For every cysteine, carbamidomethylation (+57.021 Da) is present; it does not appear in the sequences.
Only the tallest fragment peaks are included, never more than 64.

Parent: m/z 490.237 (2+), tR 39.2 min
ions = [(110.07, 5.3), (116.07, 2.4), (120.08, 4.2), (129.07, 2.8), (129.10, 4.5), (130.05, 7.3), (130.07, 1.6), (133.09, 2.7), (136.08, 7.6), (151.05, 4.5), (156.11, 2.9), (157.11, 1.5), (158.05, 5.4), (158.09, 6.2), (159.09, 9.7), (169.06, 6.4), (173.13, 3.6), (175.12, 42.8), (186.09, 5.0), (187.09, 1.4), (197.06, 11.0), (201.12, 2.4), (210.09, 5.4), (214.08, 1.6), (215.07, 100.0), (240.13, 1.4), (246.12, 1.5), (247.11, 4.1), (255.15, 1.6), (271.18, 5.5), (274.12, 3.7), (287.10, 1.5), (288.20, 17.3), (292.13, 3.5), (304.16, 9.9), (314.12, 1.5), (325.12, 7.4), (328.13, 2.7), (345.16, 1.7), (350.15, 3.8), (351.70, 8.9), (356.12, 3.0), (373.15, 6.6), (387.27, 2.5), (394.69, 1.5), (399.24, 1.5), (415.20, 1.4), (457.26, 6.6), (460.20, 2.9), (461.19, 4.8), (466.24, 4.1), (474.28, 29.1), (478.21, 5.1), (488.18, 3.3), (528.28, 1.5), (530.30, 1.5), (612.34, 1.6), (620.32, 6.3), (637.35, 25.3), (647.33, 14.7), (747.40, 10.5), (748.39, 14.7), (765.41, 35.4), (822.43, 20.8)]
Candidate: [+42.0106]-DGQYWIR
Match confidence: 0.99
Molecular formula: C45H62N12O13 | Calculated mass: 978.4559 Da | Backbone bonds with an ion: 6 of 6 | Protein: Malonate--CoA ligase ACSF3, mitochondrial (ACSF3, Q4G176) | Position in protein: 463-469 | Measured neutral mass: 978.459 Da | Order not fixed by the main ion series: none
Peak labels: {"130.05": "a1", "136.08": "immonium Y", "157.11": "y1-H2O", "158.05": "b1", "158.09": "y1-NH3", "159.09": "immonium W", "175.12": "y1", "186.09": "int(GQ)", "197.06": "b2-H2O", "215.07": "b2", "271.18": "y2-NH3", "288.20": "y2", "292.13": "int(QY)", "325.12": "b3-H2O", "350.15": "int(YW)", "457.26": "y3-NH3", "474.28": "y3", "478.21": "int(QYW)", "488.18": "b4-H2O", "620.32": "y4-NH3", "637.35": "y4", "748.39": "y5-NH3", "765.41": "y5", "822.43": "y6"}

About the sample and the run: Source organism: Homo sapiens. Protein cleavage by trypsin. The fragments were produced by HCD.